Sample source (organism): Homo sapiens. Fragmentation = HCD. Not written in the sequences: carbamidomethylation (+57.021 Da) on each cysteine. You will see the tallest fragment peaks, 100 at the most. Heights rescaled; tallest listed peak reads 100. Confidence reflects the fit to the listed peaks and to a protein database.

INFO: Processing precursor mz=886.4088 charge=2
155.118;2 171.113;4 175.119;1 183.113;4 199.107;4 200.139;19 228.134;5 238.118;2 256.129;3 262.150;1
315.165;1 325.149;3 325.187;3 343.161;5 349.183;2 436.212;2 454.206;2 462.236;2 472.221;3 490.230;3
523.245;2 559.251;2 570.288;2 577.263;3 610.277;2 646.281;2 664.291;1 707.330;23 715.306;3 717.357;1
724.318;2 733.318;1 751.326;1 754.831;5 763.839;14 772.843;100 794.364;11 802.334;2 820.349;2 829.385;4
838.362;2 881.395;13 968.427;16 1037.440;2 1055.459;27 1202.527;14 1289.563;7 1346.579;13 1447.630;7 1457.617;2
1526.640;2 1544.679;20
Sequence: NLPTGSFSSSSPSSSSSR, probability 99%
Mods: none
Molecular formula: C71H114N22O31
Calculated monoisotopic mass: 1770.8020 Da
Mass error: +0.6 ppm
Cleavages seen: 17 of 17
From protein: Zeta-sarcoglycan (SGCZ, Q96LD1)
Protein positions: 247-264
Neutral mass: 1770.803 Da
Order taken from the database: none
Fragment matches: PT-CO internal 171.113 | y1 175.119 | PT internal 199.107 | a2 200.139 | b2 228.134 | PTG-H2O internal 238.118 | PTG internal 256.129 | y2 262.150 | b3 325.187 | PTGS internal 343.161 | y3 349.183 | y4 436.212 | PTGSF internal 490.230 | y5 523.245 | b6 570.288 | PTGSFS internal 577.263 | y6 610.277 | y7 707.330 | y15-H2O++ 715.306 | b7 717.357 | y15++ 724.318 | y16-H2O++ 763.839 | y16++ 772.843 | y8 794.364 | y17++ 829.385 | y9 881.395 | y10 968.427 | y11-H2O 1037.440 | y11 1055.459 | y12 1202.527 | y13 1289.563 | y14 1346.579 | y15 1447.630 | y16 1544.679